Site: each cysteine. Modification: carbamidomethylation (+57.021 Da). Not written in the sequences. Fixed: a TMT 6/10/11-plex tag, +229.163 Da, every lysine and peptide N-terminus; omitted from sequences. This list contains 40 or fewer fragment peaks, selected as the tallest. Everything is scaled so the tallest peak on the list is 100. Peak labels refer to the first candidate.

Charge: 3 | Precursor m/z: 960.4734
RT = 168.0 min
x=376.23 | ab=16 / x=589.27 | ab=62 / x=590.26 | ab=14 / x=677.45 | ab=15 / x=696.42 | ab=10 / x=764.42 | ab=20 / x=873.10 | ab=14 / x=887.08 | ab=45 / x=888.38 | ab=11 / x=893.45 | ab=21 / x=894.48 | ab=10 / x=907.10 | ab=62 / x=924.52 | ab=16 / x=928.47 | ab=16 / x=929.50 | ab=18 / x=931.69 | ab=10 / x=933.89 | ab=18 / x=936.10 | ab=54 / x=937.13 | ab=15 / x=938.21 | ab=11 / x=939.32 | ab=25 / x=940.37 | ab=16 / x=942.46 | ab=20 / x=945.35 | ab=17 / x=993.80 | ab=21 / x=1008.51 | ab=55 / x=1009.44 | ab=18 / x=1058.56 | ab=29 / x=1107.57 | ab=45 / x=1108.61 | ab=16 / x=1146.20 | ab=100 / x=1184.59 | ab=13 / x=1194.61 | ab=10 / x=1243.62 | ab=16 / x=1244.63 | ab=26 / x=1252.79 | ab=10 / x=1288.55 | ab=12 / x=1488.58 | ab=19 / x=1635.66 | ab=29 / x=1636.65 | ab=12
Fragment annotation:
ion	m/z
y_1	376.23
b_3	589.27
b_3 M+1	590.26
y_4	677.45
y_10^2+	696.42
y_5	764.42
b_13^2+	887.08
y_6	893.45
y_6 M+1	894.48
b_6	929.50
b_14^2+	936.10
b_15^2+	993.80
y_7	1008.51
y_7 M+1	1009.44
b_16^2+	1058.56
y_8	1107.57
y_8 M+1	1108.61
y_18^2+	1146.20
b_20-H2O^2+	1243.62
y_9	1244.63
b_20^2+	1252.79
b_9	1288.55
b_11	1488.58
b_12	1635.66
b_12 M+1	1636.65
First choice: PFDPENTEEAEFHVDESTTVK (high, 99%)
Calculated mass: 2878.3914 Da; Explained intensity: 71%; Precursor neutral mass: 2878.398 Da; Order not shown by the fragments: P1-D3, P4-N6, T7-E9, A10-E11, T18-V20

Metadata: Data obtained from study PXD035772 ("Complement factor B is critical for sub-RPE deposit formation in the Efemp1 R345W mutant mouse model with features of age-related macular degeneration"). Species: Mus musculus. Protein cleavage by trypsin. Spectra were recorded on Orbitrap Fusion Lumos using CID fragmentation. Expect fragment mass errors of up to 0.5 m/z.